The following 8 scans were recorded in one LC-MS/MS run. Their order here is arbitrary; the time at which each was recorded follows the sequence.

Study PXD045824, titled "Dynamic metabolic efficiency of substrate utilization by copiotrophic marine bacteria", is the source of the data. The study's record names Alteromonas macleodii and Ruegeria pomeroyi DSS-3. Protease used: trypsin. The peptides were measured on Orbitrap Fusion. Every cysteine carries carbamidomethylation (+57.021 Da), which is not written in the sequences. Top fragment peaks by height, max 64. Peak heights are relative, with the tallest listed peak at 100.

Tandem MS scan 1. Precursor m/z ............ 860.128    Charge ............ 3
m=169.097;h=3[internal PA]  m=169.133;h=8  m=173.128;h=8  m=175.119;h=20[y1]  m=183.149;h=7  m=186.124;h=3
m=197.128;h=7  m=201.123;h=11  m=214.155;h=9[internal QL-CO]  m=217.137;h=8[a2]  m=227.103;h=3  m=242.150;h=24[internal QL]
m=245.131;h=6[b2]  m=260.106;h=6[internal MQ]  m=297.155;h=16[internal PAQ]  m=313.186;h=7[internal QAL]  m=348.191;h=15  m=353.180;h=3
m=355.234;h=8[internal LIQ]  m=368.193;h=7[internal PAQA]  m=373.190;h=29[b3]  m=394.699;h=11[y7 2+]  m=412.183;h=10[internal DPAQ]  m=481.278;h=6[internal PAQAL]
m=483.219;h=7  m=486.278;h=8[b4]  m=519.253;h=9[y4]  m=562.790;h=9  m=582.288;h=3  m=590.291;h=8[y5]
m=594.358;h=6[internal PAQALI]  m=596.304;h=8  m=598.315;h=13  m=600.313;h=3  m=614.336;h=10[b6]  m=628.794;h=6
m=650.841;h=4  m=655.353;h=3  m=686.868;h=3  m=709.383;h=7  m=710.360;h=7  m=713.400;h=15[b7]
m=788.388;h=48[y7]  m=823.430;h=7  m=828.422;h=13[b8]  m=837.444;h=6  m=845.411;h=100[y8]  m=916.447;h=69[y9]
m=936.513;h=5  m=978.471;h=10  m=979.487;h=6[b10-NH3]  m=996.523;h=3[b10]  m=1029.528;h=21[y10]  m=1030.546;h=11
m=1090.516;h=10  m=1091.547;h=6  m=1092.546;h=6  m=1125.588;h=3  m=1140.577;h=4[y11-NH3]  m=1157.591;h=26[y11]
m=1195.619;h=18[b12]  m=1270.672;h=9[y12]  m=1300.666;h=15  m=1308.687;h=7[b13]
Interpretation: LMQLGAVDPAQALIQLAGPTASQER
How sure: 99%
RT (min): 133.1

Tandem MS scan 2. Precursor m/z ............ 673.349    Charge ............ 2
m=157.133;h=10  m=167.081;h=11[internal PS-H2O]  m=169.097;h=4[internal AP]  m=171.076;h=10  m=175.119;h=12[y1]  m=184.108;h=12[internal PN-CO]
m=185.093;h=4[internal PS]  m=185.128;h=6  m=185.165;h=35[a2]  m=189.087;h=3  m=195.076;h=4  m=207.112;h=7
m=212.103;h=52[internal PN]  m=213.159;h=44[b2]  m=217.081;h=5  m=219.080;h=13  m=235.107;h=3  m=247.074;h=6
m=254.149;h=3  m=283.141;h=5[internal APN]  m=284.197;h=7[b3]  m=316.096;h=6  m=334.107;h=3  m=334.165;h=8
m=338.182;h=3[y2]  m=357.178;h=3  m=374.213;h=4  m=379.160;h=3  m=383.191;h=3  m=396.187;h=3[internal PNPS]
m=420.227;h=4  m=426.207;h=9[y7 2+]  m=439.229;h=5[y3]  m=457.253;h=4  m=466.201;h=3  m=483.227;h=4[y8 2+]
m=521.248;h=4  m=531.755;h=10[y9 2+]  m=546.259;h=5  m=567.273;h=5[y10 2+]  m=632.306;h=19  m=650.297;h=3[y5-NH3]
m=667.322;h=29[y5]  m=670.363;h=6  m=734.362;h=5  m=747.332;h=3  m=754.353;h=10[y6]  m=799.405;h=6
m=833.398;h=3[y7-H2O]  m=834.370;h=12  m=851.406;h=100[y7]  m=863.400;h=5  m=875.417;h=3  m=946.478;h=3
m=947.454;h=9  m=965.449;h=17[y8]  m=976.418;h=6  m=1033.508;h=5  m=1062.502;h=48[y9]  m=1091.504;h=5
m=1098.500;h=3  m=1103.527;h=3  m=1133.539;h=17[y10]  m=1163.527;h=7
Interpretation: IVAPNPSPMTYR
How sure: 99%
Probably mixed in: ALSELSDPDMAAK [z=2] - b2 185.128, y4 420.227, y6 632.306, y7 747.332, y8 834.370, y9 947.454, y11 1163.527
RT (min): 69.0

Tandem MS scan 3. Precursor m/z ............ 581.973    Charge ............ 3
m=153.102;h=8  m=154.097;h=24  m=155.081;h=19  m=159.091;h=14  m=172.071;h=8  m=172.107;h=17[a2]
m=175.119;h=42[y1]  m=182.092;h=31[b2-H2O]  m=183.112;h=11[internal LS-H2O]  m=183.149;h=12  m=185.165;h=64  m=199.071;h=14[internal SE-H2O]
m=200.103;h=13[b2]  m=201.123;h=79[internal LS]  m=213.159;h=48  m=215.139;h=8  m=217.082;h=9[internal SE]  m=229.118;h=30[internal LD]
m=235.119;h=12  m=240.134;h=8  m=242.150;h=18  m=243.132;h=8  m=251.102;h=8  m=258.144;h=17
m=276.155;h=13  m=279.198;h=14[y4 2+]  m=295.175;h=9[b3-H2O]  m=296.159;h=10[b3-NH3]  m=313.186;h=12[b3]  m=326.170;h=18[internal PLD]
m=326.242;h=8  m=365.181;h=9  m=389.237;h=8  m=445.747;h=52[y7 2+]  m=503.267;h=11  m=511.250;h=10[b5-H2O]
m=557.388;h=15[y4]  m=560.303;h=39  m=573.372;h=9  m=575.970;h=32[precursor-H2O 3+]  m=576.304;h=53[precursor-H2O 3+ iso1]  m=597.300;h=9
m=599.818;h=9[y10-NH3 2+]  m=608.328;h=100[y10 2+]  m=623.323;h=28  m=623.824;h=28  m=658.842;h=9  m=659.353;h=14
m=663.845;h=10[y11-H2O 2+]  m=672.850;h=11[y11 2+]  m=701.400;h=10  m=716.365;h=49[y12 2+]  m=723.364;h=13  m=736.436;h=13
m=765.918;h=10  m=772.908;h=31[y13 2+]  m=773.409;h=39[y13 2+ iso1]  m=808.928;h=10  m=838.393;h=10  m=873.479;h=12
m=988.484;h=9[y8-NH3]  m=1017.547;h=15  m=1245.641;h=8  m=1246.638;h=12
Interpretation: QALSEPLDMSDLLRR
How sure: 99%
Probably mixed in: VLLVAPMSGHYATLLR [z=3] - b2 213.159, b3 326.242, y5 573.372, y6 736.436, y9 1017.547, y11 1245.641
RT (min): 105.5

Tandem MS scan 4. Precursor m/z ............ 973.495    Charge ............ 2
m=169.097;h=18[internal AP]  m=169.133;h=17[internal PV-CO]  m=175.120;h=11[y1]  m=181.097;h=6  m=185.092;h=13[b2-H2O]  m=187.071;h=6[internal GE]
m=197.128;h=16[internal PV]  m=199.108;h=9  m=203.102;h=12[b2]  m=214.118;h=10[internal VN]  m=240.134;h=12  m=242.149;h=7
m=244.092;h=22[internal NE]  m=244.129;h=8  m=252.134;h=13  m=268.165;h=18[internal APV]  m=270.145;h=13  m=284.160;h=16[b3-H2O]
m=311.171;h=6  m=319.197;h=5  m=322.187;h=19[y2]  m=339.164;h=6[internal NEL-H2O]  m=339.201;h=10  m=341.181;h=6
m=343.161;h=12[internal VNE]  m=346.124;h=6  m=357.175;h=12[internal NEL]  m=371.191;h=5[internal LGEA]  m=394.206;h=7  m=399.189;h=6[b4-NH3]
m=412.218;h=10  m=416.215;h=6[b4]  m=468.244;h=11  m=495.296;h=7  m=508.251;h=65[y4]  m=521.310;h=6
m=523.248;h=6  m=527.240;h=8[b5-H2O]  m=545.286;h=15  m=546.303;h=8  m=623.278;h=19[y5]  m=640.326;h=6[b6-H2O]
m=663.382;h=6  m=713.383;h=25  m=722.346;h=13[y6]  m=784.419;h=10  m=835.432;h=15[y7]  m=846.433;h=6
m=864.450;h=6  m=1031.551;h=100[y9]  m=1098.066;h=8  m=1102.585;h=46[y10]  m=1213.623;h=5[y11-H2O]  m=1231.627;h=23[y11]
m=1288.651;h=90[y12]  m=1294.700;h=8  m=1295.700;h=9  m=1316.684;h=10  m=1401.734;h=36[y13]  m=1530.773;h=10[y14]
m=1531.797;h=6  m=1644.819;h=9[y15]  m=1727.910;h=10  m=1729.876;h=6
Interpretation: TTVNELGEAPVLVDGEFR
How sure: 99%
RT (min): 106.1

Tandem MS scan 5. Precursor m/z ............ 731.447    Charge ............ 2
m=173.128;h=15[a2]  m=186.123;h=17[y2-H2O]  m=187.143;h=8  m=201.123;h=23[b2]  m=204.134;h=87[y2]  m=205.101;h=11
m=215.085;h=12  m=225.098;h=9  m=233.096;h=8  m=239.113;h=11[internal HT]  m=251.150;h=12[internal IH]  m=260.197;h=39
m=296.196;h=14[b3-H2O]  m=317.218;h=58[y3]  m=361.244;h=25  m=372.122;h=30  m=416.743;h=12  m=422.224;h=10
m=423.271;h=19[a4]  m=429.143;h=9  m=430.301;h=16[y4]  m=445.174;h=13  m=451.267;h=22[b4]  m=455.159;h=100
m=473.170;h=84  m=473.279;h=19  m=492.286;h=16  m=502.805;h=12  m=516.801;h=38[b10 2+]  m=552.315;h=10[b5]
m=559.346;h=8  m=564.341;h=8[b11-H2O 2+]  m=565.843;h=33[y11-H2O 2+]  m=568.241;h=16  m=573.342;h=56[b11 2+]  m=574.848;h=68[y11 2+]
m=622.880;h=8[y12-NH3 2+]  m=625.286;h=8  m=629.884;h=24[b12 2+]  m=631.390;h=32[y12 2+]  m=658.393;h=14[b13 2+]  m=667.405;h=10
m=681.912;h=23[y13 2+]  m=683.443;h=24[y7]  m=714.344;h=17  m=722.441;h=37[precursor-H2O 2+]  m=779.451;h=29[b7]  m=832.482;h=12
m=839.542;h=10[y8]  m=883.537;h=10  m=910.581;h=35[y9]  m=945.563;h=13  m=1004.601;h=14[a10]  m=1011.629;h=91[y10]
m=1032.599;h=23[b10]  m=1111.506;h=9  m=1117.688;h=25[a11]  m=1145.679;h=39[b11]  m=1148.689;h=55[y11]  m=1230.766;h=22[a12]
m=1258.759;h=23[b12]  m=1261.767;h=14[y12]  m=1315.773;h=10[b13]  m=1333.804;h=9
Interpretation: VTIHTARPGVIIGK
How sure: 99%
RT (min): 58.8

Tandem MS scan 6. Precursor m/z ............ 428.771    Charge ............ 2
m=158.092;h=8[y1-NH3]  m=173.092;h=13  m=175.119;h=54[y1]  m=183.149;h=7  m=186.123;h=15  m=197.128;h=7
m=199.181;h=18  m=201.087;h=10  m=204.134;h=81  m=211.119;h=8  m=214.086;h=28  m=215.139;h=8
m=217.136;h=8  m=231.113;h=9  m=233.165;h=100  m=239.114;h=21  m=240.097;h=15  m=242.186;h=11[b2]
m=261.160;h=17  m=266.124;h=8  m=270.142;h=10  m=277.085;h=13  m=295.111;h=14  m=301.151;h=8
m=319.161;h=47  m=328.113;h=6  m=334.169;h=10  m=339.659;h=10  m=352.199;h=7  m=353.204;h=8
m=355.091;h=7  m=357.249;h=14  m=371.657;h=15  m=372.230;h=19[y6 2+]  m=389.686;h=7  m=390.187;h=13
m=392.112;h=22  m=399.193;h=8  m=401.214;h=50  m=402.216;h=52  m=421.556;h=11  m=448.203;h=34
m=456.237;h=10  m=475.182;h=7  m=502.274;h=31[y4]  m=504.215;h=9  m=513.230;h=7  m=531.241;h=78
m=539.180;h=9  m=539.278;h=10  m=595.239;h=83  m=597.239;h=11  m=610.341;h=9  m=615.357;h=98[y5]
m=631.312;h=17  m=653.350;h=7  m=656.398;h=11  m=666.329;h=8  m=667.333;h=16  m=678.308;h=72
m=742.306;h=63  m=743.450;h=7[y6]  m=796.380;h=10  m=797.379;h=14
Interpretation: LKLNVNR
How sure: 98%
RT (min): 43.5

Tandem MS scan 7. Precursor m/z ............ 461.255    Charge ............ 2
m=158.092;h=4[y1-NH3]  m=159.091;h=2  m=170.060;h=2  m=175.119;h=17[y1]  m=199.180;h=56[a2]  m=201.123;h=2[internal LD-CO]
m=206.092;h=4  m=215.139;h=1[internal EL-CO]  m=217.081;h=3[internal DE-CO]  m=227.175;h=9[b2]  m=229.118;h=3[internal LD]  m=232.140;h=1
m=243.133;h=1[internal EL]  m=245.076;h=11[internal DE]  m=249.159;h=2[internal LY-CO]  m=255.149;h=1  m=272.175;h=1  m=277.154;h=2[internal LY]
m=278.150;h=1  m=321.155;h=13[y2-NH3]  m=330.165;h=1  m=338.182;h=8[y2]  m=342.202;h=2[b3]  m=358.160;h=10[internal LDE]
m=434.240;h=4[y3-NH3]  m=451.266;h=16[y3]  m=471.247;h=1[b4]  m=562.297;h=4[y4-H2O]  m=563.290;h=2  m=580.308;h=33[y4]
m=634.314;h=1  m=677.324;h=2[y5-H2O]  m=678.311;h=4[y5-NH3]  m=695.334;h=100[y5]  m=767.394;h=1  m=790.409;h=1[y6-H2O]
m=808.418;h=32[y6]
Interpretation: LLDELYR
How sure: 99%
RT (min): 79.2

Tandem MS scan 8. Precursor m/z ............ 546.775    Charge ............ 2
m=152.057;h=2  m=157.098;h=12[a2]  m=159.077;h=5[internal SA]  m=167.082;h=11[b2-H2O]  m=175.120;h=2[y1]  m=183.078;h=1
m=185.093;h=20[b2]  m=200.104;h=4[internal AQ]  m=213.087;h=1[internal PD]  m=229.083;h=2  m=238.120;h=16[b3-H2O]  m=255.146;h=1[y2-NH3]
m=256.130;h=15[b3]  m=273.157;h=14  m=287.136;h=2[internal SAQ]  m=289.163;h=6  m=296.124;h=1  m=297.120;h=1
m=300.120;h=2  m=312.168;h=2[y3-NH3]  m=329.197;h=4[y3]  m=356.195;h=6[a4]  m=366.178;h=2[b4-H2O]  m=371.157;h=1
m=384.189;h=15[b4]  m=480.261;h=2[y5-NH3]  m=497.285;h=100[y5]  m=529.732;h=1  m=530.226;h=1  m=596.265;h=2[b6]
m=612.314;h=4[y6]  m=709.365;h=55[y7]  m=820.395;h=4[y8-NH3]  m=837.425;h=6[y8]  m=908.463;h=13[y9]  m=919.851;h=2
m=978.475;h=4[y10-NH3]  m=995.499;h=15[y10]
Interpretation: PSAQPDPAGPR
How sure: 99%
RT (min): 34.0